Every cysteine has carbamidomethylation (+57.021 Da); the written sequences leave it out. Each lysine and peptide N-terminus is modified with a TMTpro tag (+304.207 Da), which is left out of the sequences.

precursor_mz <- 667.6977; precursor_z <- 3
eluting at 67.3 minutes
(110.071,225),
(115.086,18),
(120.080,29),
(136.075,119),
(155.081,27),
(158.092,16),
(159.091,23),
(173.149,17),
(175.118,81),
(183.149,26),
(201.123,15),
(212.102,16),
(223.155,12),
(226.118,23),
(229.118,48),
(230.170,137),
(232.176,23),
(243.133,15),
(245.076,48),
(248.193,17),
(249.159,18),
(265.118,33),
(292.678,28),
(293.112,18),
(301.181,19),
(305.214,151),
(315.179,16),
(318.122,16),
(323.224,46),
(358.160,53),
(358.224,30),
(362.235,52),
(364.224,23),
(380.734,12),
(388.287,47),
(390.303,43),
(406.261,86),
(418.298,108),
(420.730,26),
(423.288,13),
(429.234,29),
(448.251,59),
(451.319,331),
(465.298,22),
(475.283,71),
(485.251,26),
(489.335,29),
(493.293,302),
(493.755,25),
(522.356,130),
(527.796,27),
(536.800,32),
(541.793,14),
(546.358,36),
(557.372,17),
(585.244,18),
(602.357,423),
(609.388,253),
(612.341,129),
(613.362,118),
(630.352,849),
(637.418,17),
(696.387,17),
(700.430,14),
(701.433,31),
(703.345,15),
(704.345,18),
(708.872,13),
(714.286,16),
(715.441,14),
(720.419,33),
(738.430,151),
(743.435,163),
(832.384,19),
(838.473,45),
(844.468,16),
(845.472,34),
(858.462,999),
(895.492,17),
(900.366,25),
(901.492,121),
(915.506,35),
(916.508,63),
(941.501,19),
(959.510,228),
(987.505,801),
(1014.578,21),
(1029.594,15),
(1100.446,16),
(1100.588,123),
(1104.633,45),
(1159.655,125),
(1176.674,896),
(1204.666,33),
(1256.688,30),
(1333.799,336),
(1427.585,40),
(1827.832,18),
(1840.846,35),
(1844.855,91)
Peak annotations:
451.319 y1
522.356 y2
609.388 y3
738.430 y4
901.492 y5
1014.578 y6
406.261 b1
493.293 b2
630.352 b3
743.435 b4
858.462 b5
987.505 b6
1100.588 b7
720.419 y4-H2O
475.283 b2-H2O
612.341 b3-H2O
420.730 b5-H2O²⁺
485.251 b6-H2O²⁺
541.793 b7-H2O²⁺
465.298 a2
602.357 a3
715.441 a4
959.510 a6
201.123 internal ID-CO
229.118 internal ID
243.133 internal EL
245.076 internal DE
265.118 internal YE-CO
293.112 internal YE
358.160 internal IDE
110.071 imm. H
136.075 imm. Y
305.214 whole tag
Top hit: TSHIDELYESAK (99%)
Modified residues: only the fixed ones
Elemental formula: C76[13C]14H143N17[15N]4O29
Cleavages seen: 11 of 11
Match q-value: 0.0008
Protein match: Glutaminase kidney isoform, mitochondrial (Gls, D3Z7P3)
Location: 233-244
Cleavage: one end was not made by the enzyme
Order not fixed by the main ion series: none

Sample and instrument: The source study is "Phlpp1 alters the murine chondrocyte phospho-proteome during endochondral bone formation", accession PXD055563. The sample was taken from Mus musculus. Proteins were cut into peptides with trypsin. Measurements were performed with Orbitrap Fusion Lumos as the instrument.